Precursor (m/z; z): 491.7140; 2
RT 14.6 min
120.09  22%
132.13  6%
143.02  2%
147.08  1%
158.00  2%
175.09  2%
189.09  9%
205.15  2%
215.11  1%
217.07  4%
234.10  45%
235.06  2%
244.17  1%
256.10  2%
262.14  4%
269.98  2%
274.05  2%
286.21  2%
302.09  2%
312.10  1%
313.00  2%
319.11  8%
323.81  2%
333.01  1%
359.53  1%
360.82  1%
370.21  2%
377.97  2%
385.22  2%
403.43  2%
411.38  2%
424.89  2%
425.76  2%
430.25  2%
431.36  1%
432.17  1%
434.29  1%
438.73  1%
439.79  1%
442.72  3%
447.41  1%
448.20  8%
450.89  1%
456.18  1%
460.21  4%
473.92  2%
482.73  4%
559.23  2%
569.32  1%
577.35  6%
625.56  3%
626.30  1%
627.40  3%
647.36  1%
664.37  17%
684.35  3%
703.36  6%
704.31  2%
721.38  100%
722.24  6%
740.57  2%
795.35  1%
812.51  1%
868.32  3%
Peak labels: y4 = 448.20, y5 +E = 577.35, y7 +GS = 721.38, y8 +F = 868.32, y4-H2O = 430.25, a2 = 234.10, y6 or b6 = 664.37, precursor-H2O++ = 482.73, F immonium = 120.09, y7 M+1 = 722.24
Possible identities:
#1 [Carbamidomethyl]-GFGSEEGSR, 85%
PTMs: carbamidomethylation on the N-terminus; Precursor error: -1.8 ppm; Bond coverage: 4 of 8; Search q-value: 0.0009; From protein: RNA-binding protein 8A (RBM8A, Q9Y5S9); Residues: 39-47

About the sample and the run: Sample: Homo sapiens. Sample details: strain: HEK293 Flp-In T-REx; material: whole cell lysate; medium: SILAC DMEM high glucose with 10% dialyzed FBS; time: 72 h after siRNA transfection; silac mix: TRABD siRNA versus non-targeting siRNA. Digestion was done with trypsin. Acquisition details: instrument Orbitrap Ascend, fragmentation HCD. Fragment tolerance: 0.5 m/z.